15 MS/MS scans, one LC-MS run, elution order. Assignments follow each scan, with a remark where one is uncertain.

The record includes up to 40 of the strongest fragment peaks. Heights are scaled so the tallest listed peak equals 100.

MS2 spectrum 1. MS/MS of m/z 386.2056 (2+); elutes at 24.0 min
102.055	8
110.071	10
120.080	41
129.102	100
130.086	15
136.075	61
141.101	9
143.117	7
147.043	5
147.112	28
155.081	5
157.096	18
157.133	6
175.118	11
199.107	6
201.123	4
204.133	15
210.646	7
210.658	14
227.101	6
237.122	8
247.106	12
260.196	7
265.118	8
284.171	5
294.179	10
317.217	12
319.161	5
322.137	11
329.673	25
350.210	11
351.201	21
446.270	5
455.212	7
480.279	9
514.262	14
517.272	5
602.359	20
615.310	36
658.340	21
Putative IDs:
* GVTYGFK - 0.99
Modifications: none | Molecular formula: C37H54N8O10 | Calculated monoisotopic mass: 770.3963 Da | Share of listed intensity explained: 62%
Peak labels:
a2	129.102
imm. Y	136.075
imm. F	120.080
y5	615.310
y1	147.112
y3	351.201
b2	157.096
y1-NH3	130.086
y4	514.262
int TY-H2O	247.106
int TYG	322.137
y2	294.179
int TY-CO	237.122
int TY	265.118
int VT	201.123

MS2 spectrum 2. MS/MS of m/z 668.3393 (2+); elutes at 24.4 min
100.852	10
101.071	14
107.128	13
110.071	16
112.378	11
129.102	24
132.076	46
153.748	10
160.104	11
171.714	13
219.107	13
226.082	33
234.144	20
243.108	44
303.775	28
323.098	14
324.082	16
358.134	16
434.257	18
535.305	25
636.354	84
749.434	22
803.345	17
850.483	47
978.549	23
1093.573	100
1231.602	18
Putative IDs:
* NQDQTITTSLSK - 0.99
Modifications: none | Molecular formula: C54H94N16O23 | Calculated monoisotopic mass: 1334.6678 Da | Share of listed intensity explained: 67%
Peak labels:
y10	1093.573
y6	636.354
y8	850.483
b2	243.108
b2-NH3	226.082
y5	535.305
y1-H2O	129.102
y9	978.549
y7	749.434
y2	234.144
y4	434.257
b3	358.134
imm. Q	101.071

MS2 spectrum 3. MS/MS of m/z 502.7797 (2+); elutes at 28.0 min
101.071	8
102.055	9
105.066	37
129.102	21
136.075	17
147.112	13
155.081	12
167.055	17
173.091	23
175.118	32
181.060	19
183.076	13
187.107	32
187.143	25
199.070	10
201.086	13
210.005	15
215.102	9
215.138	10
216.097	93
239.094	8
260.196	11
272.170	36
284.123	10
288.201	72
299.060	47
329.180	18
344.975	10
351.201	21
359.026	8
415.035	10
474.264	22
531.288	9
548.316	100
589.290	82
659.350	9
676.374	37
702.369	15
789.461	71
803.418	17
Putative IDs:
* SQLQPLYR - 0.98
Modifications: none | Molecular formula: C45H73N13O13 | Calculated monoisotopic mass: 1003.5451 Da | Share of listed intensity explained: 39%
Peak labels:
y4	548.316
b2	216.097
y6	789.461
y5	676.374
y1	175.118
b3	329.180
imm. Y	136.075
b2-NH3	199.070
y4-NH3	531.288
y5-NH3	659.350
imm. Q	101.071

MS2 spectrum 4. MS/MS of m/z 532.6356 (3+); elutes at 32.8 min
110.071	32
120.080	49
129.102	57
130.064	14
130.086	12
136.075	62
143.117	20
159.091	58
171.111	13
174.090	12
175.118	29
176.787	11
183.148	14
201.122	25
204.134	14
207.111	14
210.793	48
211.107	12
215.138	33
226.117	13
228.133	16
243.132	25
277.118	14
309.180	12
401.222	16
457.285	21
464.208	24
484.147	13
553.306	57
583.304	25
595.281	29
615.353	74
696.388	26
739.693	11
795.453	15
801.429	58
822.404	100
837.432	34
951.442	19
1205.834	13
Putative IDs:
* KDEPLIVWGTGKPR - 0.90
Modifications: none | Molecular formula: C73H118N20O20 | Calculated monoisotopic mass: 1594.8831 Da | Share of listed intensity explained: 29%
Peak labels:
y6	615.353
y7	801.429
imm. W	159.091
y1	175.118
b6	696.388
b5	583.304
y4	457.285
y7²⁺	401.222
b7	795.453
b2-H2O	226.117

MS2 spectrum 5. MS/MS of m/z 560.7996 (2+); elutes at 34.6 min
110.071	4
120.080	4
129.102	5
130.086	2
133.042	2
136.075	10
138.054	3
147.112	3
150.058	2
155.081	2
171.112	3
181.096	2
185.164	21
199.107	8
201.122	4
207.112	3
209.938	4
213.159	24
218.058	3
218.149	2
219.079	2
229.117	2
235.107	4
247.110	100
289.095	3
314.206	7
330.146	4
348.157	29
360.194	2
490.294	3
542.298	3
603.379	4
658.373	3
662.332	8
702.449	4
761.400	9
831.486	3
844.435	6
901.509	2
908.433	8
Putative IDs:
* VLM(ox)VSDELAK - 0.99
Modifications: oxidation on M3 | Molecular formula: C48H85N11O17S | Calculated monoisotopic mass: 1119.5846 Da | Share of listed intensity explained: 32%
Peak labels:
b2	213.159
a2	185.164
y7	761.400
y8	908.433
y6	662.332
y3-NH3	314.206
y8-CH4SO	844.435
y1-H2O	129.102
y2-NH3	201.122
y1	147.112
y2	218.149
b3	360.194
y1-NH3	130.086

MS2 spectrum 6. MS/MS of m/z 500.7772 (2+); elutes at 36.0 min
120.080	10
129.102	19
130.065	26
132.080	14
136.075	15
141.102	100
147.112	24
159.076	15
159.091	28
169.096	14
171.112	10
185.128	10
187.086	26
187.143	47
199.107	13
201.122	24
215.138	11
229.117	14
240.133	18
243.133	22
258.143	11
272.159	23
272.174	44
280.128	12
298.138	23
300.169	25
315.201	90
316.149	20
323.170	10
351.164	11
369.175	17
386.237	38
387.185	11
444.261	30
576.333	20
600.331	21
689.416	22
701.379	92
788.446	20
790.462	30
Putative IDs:
* LWTVDAPAK - 0.99
Modifications: none | Molecular formula: C47H73N11O13 | Calculated monoisotopic mass: 999.5389 Da | Share of listed intensity explained: 46%
Peak labels:
y7	701.379
y3	315.201
a2	272.174
y4	386.237
imm. W	159.091
b2	300.169
y2-NH3	201.122
y1	147.112
int TVD-H2O	298.138
y6	600.331
int TVD	316.149
y1-H2O	129.102
int APA	240.133
int TVDA	387.185

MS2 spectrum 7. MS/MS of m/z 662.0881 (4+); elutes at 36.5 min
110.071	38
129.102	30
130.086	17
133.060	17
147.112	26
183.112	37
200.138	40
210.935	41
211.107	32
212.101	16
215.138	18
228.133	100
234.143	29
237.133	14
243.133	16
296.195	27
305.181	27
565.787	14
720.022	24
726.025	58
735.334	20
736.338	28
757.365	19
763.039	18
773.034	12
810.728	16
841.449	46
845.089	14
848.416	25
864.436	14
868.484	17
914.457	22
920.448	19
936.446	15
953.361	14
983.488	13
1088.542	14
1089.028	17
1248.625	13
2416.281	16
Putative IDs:
* LNIEPNHTTLAGHSYEHDIVVASK - 0.90
Modifications: none | Molecular formula: C116H181N33O38 | Calculated monoisotopic mass: 2644.3245 Da | Share of listed intensity explained: 51%
Peak labels:
b2	228.133
y20³⁺	726.025
a2	200.138
imm. H	110.071
b2-NH3	211.107
y1-H2O	129.102
y2	234.143
y3	305.181
y1	147.112
y17²⁺	914.457
int TL	215.138
y8	868.484
y1-NH3	130.086
int IE	243.133
int PN	212.101
y20²⁺	1088.542

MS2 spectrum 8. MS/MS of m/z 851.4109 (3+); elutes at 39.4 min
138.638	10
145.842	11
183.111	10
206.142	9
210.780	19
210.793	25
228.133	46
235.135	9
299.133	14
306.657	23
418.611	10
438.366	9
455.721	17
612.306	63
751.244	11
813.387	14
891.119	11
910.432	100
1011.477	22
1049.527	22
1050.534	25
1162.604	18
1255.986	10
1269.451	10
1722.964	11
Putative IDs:
* LNVDFTNHGVLMTEAPSNPPENR - 0.60
* something unlisted - 0.40
Peak labels:
y8	910.432
y5	612.306
b2	228.133
y5²⁺	306.657
y8²⁺	455.721
int PSN	299.133
y7	813.387

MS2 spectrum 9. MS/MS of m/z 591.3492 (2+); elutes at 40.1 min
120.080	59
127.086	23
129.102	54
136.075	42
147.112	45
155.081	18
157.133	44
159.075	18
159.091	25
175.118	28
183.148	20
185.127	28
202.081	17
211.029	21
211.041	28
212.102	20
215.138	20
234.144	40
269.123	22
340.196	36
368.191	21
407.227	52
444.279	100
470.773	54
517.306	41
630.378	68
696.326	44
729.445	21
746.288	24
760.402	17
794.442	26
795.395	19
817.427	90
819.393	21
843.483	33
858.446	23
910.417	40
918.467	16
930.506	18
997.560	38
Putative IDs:
* ALGPNVSVPISK - 0.99
Modifications: none | Molecular formula: C53H92N14O16 | Calculated monoisotopic mass: 1180.6816 Da | Share of listed intensity explained: 41%
Peak labels:
y4	444.279
y6	630.378
y9²⁺	470.773
y1-H2O	129.102
y1	147.112
a2	157.133
y2	234.144
y10	997.560
y8	843.483
b2	185.127
int GPN	269.123
y7	729.445
int GPNV	368.191

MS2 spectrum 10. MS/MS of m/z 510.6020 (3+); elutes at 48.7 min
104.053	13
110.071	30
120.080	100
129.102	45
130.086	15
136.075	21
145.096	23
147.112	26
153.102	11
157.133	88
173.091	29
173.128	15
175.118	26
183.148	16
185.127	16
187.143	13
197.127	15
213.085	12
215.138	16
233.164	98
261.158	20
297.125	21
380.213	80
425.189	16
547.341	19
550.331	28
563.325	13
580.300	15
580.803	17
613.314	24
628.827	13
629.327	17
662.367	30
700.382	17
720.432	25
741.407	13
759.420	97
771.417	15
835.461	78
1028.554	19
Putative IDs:
* TATPMGSLAHQIFR - 0.99
Modifications: none | Molecular formula: C67H108N20O19S | Calculated monoisotopic mass: 1528.7820 Da | Share of listed intensity explained: 29%
Peak labels:
imm. F	120.080
imm. H	110.071
b2	173.091
y1	175.118
a2	145.096
y9	1028.554
y5	700.382
y10²⁺ M+1	580.803
y11²⁺ M+1	629.327
y6	771.417
y10²⁺	580.300
y4	563.325
imm. M	104.053
y11²⁺	628.827

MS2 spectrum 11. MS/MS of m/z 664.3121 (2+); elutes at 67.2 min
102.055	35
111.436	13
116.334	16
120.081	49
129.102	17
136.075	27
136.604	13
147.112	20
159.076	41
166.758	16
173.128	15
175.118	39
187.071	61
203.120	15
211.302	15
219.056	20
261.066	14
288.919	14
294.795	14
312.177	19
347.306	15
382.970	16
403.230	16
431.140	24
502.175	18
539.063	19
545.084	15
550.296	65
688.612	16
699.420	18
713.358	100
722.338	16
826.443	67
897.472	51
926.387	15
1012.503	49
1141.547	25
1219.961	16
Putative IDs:
* DAEDALYFLDR - 0.99
Modifications: none | Molecular formula: C59H86N14O21 | Calculated monoisotopic mass: 1326.6092 Da | Share of listed intensity explained: 64%
Peak labels:
y5	713.358
y6	826.443
y4	550.296
b2	187.071
y7	897.472
imm. F	120.081
y8	1012.503
a2	159.076
y1	175.118
imm. E	102.055
imm. Y	136.075
y9	1141.547
b4	431.140
b5	502.175
y3	403.230

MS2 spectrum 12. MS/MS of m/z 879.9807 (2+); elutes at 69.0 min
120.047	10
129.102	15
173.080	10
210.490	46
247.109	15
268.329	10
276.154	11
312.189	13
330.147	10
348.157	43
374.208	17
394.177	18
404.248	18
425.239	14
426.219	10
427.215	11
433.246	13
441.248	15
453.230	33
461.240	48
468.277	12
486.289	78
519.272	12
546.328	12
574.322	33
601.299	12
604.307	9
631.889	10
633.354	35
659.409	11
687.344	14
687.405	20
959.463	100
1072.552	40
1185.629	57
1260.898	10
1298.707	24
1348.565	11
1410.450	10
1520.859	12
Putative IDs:
* ISM(ox)IILLPDEVDGLSK - 0.90
Modifications: oxidation on M3 | Molecular formula: C78H135N17O26S | Calculated monoisotopic mass: 1757.9485 Da | Share of listed intensity explained: 52%
Peak labels:
y9	959.463
y11	1185.629
b4	461.240
b3	348.157
y10	1072.552
b5	574.322
y12	1298.707
b6	687.405
y4	404.248
int M(ox)II	374.208
y1-H2O	129.102
a4	433.246
y5	519.272
a5	546.328
a6	659.409
b3-H2O	330.147

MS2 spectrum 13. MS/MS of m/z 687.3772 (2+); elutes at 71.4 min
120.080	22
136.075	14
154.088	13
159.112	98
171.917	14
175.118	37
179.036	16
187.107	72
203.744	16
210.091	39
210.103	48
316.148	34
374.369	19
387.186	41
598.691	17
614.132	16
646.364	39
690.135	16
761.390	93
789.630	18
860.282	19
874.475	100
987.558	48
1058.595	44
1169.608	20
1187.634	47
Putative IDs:
* SVEALLDQVMIR - 0.99
Modifications: none | Molecular formula: C59H104N16O19S | Calculated monoisotopic mass: 1372.7384 Da | Share of listed intensity explained: 68%
Peak labels:
y7	874.475
a2	159.112
y6	761.390
b2	187.107
y8	987.558
y10	1187.634
y9	1058.595
b4	387.186
y5	646.364
y1	175.118
b3	316.148

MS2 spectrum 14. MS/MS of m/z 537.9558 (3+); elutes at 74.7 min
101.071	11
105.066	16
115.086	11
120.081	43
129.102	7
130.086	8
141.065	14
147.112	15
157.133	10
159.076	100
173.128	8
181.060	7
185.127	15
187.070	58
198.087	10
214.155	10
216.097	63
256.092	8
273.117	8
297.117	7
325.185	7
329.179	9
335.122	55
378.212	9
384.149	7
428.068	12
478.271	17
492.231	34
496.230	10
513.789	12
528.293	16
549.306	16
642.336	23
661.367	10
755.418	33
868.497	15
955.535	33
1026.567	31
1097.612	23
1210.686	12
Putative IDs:
* DASQIAASIINHMLK - 0.99
Modifications: none | Molecular formula: C69H118N20O22S | Calculated monoisotopic mass: 1610.8450 Da | Share of listed intensity explained: 72%
Peak labels:
a2	159.076
int SQ	216.097
b2	187.070
y6	755.418
y8	955.535
y9	1026.567
y10	1097.612
y5	642.336
y8²⁺	478.271
y10²⁺	549.306
y4	528.293
y1	147.112
int IA	185.127
y7	868.497
y11	1210.686
y9²⁺	513.789
imm. Q	101.071
int SQ-H2O	198.087
int IA-CO	157.133
int INHM	496.230
y12-NH3²⁺	661.367
y6²⁺	378.212
int SQI	329.179
y1-NH3	130.086
b3-H2O	256.092
b4-H2O	384.149
y1-H2O	129.102

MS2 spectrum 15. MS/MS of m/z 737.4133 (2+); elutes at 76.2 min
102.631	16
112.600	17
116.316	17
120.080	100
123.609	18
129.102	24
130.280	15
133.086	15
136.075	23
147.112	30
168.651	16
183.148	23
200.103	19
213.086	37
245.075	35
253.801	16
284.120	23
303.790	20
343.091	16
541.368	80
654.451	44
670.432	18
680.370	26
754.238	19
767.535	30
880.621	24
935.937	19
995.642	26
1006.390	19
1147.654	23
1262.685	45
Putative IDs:
* EDFSDLILPALLK - 0.99
Modifications: none | Molecular formula: C69H112N14O21 | Calculated monoisotopic mass: 1472.8126 Da | Share of listed intensity explained: 46%
Peak labels:
imm. F	120.080
y5	541.368
y6	654.451
b2	245.075
y7	767.535
y1	147.112
y9	995.642
y1-H2O	129.102
y8	880.621

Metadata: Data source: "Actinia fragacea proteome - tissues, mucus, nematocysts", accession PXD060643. The sample analysed here came from Actinia fragacea. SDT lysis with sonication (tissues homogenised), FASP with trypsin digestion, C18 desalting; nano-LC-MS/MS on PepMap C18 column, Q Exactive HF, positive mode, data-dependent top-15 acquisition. Experimental condition: extract: SDT buffer protein extract, trypsin digest. Digest: trypsin. The instrument was Q Exactive HF.